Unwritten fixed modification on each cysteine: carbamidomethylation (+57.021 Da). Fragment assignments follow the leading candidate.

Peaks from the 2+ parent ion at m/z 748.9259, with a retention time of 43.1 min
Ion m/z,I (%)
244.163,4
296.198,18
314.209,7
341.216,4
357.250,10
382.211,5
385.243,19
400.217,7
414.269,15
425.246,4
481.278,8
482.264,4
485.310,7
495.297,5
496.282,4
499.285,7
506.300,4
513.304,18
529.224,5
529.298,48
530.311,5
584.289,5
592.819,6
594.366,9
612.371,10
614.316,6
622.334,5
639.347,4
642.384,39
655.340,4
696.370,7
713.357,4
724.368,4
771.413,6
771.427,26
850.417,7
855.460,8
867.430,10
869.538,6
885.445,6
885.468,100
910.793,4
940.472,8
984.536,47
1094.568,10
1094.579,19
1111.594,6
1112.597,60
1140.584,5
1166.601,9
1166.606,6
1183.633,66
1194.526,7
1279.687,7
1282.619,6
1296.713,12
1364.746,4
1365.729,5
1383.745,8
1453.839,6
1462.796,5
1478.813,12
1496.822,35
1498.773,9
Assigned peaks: 244.163 -> y2 +PK, 357.250 -> y3 +L, 414.269 -> y4 +G, 529.298 -> y5 +N(deam), 642.384 -> y6 +I, 771.427 -> y7 +E, 885.468 -> y8 +N, 984.536 -> y9 +V, 1112.597 -> y10 +Q, 1183.633 -> y11 +A, 1296.713 -> y12 +I, 1383.745 -> y13 +S, 314.209 -> b3 +LSI, 385.243 -> b4 +A, 513.304 -> b5 +Q, 612.371 -> b6 +V, 855.460 -> b8 +NE, 1140.584 -> b11 +IN(deam)G, 1094.579 -> y10-18, 1166.606 -> y11-17, 1279.687 -> y12-17, 1365.729 -> y13-18, 296.198 -> b3-18, 495.297 -> b5-18, 496.282 -> b5-17, 594.366 -> b6-18, 485.310 -> a5, 400.217 -> internal SIAQ
Interpretation: LSIAQVNEIN(deam)GLPK
P(correct): 0.99
Other candidates: none
Molecular formula: C66H113N17O22 | Theoretical neutral mass: 1495.8246 Da | Share of listed intensity explained: 71% | Bonds covered: 12 of 13 | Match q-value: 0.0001 | Taxon: Chryseobacterium nematophagum | Precursor neutral mass: 1495.837 Da | Stretches of unproven order: P13-K14

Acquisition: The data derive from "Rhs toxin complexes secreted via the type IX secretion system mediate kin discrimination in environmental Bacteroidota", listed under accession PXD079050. The analysed material came from Chryseobacterium nematophagum. Sample details: material: culture supernatant (secreted proteins); time: overnight culture; extract: TCA precipitation. The digesting enzyme was trypsin. For these measurements the instrument was timsTOF HT.